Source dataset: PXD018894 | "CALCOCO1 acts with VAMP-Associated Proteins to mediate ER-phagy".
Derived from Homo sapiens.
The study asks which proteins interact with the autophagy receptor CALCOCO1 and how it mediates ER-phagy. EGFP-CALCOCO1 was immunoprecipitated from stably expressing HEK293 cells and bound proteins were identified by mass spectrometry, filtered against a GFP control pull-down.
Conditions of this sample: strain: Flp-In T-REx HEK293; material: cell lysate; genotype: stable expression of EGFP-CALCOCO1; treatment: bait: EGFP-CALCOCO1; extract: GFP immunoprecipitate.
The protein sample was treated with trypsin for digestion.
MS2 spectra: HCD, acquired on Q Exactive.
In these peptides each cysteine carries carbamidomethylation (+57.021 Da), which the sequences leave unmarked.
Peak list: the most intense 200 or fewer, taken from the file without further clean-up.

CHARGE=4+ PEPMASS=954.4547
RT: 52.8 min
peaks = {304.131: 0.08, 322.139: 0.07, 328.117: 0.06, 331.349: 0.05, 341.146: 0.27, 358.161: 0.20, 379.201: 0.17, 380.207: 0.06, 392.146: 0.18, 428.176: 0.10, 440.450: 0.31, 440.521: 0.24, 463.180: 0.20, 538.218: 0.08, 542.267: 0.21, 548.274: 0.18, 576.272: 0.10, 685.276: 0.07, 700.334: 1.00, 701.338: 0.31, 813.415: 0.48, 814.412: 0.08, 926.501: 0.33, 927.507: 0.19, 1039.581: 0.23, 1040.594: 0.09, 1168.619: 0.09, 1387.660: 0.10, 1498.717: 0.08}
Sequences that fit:
- AFEDLETDDFTTATGHINLPENSQELLLGTYMTK (0.90)
Monoisotopic mass: 3813.7931 Da
Error: -0.9 ppm
Explained intensity: 84%
Cleavages seen: 9 of 33
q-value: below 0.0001
From protein: Transcription initiation factor TFIID subunit 5 (TAF5, Q15542)
Order not shown by the fragments: A1-D4, E6-Q24, G29-T30, M32-K34
Fragment ions: 700.334 is y6, 813.415 is y7, 926.501 is y8, 701.338 is y6+i, 341.146 is int PEN, 1039.581 is y9, 542.267 is y4, 463.180 is b4, 358.161 is int EDL, 927.507 is y8+i, 392.146 is int FED, 548.274 is a5, 379.201 is y3, 576.272 is b5, 428.176 is int PENS, 1040.594 is y9+i, 1168.619 is y10, 304.131 is int GTY-H2O, 814.412 is y7+i, 685.276 is int PENSQE, 322.139 is int GTY, 380.207 is y3+i